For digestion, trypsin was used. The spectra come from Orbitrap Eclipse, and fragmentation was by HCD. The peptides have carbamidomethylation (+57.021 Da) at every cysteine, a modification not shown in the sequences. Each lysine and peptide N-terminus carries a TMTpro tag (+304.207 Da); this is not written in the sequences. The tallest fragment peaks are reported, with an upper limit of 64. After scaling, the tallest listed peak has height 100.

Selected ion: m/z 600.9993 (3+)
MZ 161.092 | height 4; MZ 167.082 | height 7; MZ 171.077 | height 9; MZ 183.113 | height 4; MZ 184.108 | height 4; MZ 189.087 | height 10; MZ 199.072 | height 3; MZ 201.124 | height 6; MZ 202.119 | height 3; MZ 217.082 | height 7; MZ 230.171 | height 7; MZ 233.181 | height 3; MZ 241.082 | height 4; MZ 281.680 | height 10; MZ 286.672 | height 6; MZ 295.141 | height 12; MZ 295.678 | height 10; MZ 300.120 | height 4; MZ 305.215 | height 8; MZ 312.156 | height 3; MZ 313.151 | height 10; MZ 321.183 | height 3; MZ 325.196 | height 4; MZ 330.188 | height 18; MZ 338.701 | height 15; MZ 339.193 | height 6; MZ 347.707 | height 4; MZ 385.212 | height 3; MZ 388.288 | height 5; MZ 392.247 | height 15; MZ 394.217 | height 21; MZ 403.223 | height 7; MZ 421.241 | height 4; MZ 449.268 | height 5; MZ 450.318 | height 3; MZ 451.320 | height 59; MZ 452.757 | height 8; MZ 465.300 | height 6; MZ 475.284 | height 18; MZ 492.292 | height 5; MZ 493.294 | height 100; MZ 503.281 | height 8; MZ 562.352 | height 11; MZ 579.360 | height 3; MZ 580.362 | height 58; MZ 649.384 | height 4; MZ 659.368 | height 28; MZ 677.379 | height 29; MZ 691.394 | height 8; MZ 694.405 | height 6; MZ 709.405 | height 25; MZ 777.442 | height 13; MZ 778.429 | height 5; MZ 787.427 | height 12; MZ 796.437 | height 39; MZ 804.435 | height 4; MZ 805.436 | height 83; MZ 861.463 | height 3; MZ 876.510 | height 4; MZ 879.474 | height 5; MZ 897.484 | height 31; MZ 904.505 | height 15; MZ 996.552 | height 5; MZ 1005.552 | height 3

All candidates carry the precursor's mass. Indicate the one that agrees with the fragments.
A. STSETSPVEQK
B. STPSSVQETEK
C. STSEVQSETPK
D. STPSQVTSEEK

Which one? D, STPSQVTSEEK.

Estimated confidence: confident, 99%
Marked peaks:
  451.320 y1
  580.362 y2
  709.405 y3
  796.437 y4
  897.484 y5
  996.552 y6
  392.247 b1
  493.294 b2
  677.379 b4
  805.436 b5
  904.505 b6
  1005.552 b7
  281.680 y2-H2O²⁺
  691.394 y3-H2O
  778.429 y4-H2O
  879.474 y5-H2O
  475.284 b2-H2O
  659.368 b4-H2O
  787.427 b5-H2O
  465.300 a2
  562.352 a3
  649.384 a4
  777.442 a5
  876.510 a6
  161.092 int(TS-CO)
  171.077 int(TS-H2O)
  183.113 int(VT-H2O)
  189.087 int(TS)
  199.072 int(SE-H2O)
  201.124 int(VT)
  217.082 int(SE)
  295.141 int(PSQ-H2O)
  313.151 int(PSQ)
  305.215 whole tag